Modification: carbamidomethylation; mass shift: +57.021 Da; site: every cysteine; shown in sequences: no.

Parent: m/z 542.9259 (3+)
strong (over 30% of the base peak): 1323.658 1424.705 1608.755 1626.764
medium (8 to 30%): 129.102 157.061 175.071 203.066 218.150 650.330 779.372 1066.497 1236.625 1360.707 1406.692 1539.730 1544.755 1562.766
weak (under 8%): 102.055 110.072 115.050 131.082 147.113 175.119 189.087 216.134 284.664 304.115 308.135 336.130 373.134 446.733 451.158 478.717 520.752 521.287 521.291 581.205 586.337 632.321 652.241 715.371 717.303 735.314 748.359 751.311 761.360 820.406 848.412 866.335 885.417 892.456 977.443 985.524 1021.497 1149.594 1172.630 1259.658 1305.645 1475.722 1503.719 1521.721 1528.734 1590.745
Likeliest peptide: SDTSSKEIEEAM(ox)KR
Confidence: 99%
Mods: oxidation on M12; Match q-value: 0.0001; Neutral mass: 1625.756 Da; Order not shown by the fragments: A11-K13
Labelled peaks: 175.119: y(1) | 521.287: y(4) | 650.330: y(5) | 779.372: y(6) | 892.456: y(7) | 446.733: y(7)^2 | 1021.497: y(8) | 1149.594: y(9) | 1236.625: y(10) | 1323.658: y(11) | 1424.705: y(12) | 1539.730: y(13) | 203.066: b(2) | 304.115: b(3) | 735.314: b(7) | 977.443: b(9) | 632.321: y(5)-H2O | 715.371: y(6)-CH4SO | 761.360: y(6)-H2O | 1172.630: y(10)-CH4SO | 1259.658: y(11)-CH4SO | 1305.645: y(11)-H2O | 1360.707: y(12)-CH4SO | 1406.692: y(12)-H2O | 1521.721: y(13)-H2O | 373.134: b(4)-H2O | 717.303: b(7)-H2O | 175.071: a(2) | 1626.764: precursor | 189.087: internal-TS | 216.134: internal-SK | 102.055: imm(E)

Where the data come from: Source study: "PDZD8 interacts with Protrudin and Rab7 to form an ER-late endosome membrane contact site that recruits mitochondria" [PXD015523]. Sample species: Homo sapiens. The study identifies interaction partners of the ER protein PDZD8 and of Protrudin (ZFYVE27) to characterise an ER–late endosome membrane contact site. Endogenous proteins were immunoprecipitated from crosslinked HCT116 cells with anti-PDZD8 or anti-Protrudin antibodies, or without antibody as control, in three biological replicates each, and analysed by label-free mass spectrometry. Recorded for this sample: strain: HCT116; material: cells; treatment: DSP crosslinking; extract: immunoprecipitation, on-bead tryptic digest. The proteins were cleaved with trypsin. Instrument for these spectra: Q Exactive Plus. Peaks come from MaxQuant's processed lists, in which most multiply charged fragments are given as 1+.